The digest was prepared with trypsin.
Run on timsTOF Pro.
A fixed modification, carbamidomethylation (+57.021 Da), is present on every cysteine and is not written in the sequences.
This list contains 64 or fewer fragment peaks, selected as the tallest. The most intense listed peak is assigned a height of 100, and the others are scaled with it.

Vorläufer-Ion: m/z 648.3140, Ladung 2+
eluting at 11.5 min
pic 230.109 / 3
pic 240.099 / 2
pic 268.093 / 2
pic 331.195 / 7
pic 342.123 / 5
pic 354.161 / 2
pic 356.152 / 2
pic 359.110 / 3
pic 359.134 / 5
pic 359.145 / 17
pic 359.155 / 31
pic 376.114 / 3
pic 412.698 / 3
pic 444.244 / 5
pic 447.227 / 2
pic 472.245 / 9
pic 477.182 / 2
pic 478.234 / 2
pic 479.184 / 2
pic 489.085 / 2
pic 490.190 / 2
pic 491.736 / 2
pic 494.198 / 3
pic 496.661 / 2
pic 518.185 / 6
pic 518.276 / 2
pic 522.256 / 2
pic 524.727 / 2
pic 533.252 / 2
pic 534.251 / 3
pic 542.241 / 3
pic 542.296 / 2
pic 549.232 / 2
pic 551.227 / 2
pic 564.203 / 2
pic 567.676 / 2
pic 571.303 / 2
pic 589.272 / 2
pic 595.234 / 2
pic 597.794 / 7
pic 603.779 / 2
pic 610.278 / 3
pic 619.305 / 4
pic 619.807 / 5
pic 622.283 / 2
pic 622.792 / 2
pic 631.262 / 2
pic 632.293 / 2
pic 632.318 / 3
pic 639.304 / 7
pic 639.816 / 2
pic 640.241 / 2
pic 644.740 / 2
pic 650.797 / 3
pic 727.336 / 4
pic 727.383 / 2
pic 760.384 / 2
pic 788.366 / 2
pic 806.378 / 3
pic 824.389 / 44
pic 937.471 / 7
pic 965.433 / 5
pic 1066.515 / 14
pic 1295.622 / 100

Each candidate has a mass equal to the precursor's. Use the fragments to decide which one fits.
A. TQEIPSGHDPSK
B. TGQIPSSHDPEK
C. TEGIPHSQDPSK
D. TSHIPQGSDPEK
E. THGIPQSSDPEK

Option: A; peptide: TQEIPSGHDPSK. Matched b and y ions per candidate: 11 for A, 1 for B, 3 for C, 2 for D and 1 for E.

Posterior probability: 99%
Fragment assignments: 230.109 -> b2, 331.195 -> y3, 359.155 -> b3, 412.698 -> y8(2+), 444.244 -> a4, 472.245 -> b4, 494.198 -> int. PSGHD, 589.272 -> y11-NH3(2+), 597.794 -> y11(2+), 639.304 -> p-H2O(2+), 727.336 -> y7, 806.378 -> y8-H2O, 824.389 -> y8, 937.471 -> y9, 965.433 -> b9, 1066.515 -> y10, 1295.622 -> p